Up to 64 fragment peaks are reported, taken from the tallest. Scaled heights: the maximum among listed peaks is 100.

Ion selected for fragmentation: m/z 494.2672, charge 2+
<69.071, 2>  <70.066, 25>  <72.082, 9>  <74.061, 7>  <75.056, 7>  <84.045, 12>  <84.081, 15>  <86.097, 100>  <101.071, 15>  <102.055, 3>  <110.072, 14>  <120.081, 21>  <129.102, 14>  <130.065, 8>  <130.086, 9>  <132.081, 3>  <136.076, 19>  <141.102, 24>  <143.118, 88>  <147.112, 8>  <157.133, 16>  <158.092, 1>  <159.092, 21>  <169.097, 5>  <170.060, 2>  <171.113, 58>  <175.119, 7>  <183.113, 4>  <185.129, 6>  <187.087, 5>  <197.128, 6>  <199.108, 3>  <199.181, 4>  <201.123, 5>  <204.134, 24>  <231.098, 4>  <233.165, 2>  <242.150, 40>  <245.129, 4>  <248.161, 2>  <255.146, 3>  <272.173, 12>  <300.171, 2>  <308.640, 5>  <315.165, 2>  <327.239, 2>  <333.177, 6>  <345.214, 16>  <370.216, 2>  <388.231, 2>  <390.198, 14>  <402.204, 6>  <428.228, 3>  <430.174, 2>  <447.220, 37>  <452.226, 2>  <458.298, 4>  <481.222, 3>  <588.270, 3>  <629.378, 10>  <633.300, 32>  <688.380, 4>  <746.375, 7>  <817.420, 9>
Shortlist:
1. GIALWGGE[+57.0215]K: 75%
Precursor neutral mass: 986.520 Da
Peak identities:
imm(K-NH3) 84.081
imm(L/I) 86.097
y1-H2O 129.102
y1-NH3 130.086
a2 143.118
y1 147.112
int(IA-CO) 157.133
imm(W) 159.092
b2 171.113
int(IA) 185.129
b3 242.150
int(LW) 300.171
y5-NH3++ 308.640
y2-H2O 315.165
y2 333.177
y3 390.198
int(ALWG) 428.228
y4 447.220
y5 633.300
y7 817.420

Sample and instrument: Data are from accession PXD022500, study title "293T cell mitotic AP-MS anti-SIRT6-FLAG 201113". The sample under study is from Homo sapiens. The sample: strain: HEK293T; material: cells; treatment: paclitaxel (mitotic arrest); time: mitosis; medium: DMEM with 10% fetal bovine serum; extract: anti-FLAG immunoprecipitation, in-gel digest. Protease: trypsin. Acquisition: HCD on Q Exactive HF.